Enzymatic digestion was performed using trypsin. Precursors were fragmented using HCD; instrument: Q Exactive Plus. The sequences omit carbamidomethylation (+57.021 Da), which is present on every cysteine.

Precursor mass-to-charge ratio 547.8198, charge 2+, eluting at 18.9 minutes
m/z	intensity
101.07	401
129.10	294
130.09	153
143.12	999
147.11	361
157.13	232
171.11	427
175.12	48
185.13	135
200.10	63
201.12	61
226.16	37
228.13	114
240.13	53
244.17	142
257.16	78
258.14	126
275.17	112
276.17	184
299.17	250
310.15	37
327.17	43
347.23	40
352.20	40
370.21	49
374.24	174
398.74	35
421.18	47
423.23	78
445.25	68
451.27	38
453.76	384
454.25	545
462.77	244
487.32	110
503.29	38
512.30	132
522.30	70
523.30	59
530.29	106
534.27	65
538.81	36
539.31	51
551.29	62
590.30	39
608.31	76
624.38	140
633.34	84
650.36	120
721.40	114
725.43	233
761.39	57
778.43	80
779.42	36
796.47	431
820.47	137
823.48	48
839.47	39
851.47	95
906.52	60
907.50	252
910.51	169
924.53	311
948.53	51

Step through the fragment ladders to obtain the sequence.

At charge 2+, a precursor m/z of 547.8198 gives a neutral mass of 1093.625 Da.

We read the y series from the C-terminus, starting from water plus a proton (19.018):
y1 147.11: +128.09 = K
y2 275.17: +128.06 = Q
y3 374.24: +99.07 = V
y4 487.32: +113.08 = L/I
y5 624.38: +137.06 = H
y6 725.43: +101.05 = T
y7 796.47: +71.04 = A
y8 924.53: +128.06 = Q
Subtract the last y ion from the whole peptide (MH+): 170.10 = possibly A + V, or G + L/I (order not shown)

b ladder as read from the N-terminus, with a proton (1.007) as the base:
b2 171.11: +170.10 = possibly A + V, or G + L/I (order not shown)
b3 299.17: +128.06 = Q
b4 370.21: +71.04 = A
b6 608.31: +238.10 = possibly H + T (order not shown)
b7 721.40: +113.09 = L/I
b8 820.47: +99.07 = V
b9 948.53: +128.06 = Q
Step from the final b ion to the whole peptide (MH+ - H2O): 128.09 = K

Reading, N- to C-terminus: <gap 170.10>QATHLVQK (unresolved stretches are given as masses). Read L as L or I.

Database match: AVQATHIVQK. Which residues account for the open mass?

170.10 = AV (calculated 170.106)
The peptide's calculated mass is 1093.624 Da.

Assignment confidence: 99%
Annotated peaks: 101.07 imm(Q); 129.10 y1-H2O; 130.09 y1-NH3; 143.12 a2; 147.11 y1; 171.11 b2; 200.10 int QA; 228.13 int VQ; 257.16 y2-H2O; 258.14 y2-NH3; 275.17 y2; 299.17 b3; 310.15 int ATH; 352.20 b4-H2O; 370.21 b4; 374.24 y3; 398.74 y7++; 423.23 int ATHI; 451.27 int THIV; 453.76 y8-H2O++; 454.25 y8-NH3++; 462.77 y8++; 487.32 y4; 503.29 y9-H2O++; 512.30 y9++; 538.81 precursor-H2O++; 539.31 precursor-NH3++; 590.30 b6-H2O; 608.31 b6; 624.38 y5; 721.40 b7; 725.43 y6; 796.47 y7; 820.47 b8; 906.52 y8-H2O; 907.50 y8-NH3; 924.53 y8; 948.53 b9